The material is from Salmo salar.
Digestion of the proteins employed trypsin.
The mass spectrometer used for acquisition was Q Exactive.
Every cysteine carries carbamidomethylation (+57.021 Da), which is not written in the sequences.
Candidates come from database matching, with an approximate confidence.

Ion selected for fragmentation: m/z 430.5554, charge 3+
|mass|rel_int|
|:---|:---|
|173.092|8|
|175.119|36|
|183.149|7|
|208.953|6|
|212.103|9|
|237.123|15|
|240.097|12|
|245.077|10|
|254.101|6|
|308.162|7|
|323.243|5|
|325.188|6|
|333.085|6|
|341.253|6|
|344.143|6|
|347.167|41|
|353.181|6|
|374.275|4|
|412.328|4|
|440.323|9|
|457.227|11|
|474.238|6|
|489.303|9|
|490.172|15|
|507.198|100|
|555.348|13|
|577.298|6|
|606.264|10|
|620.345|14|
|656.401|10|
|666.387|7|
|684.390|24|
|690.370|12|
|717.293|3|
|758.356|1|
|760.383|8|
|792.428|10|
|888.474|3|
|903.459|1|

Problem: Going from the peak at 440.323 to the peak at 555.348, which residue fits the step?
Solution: It works out to 115.025, which fits aspartate (D) (residue mass 115.027).

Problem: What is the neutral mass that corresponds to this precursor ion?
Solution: First m/z − 1.00728, then × 3: 1288.644 Da.

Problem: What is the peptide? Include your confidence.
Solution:
1. KVLVDEVCGDR (0.99)

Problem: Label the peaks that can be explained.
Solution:
m/z 175.119: y1
m/z 245.077: int(DE)
m/z 254.101: y4(2+)
m/z 323.243: b3-H2O
m/z 333.085: int(CGD)
m/z 341.253: b3
m/z 344.143: int(VDE)
m/z 347.167: y3
m/z 412.328: a4
m/z 440.323: b4
m/z 457.227: int(LVDE)
m/z 490.172: y4-NH3
m/z 507.198: y4
m/z 555.348: b5
m/z 606.264: y5
m/z 666.387: b6-H2O
m/z 684.390: b6
m/z 717.293: y6-H2O

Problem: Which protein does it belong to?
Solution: Albumin 2-like (LOC106570911, A0A1S3M7K5), residues 276 to 286.

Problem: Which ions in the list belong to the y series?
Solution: y1, y3, y4 and y5.

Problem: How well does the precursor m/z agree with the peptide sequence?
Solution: Expected m/z 430.5555; deviation -0.1 ppm.

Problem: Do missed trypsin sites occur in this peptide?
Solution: 1 found, after K1.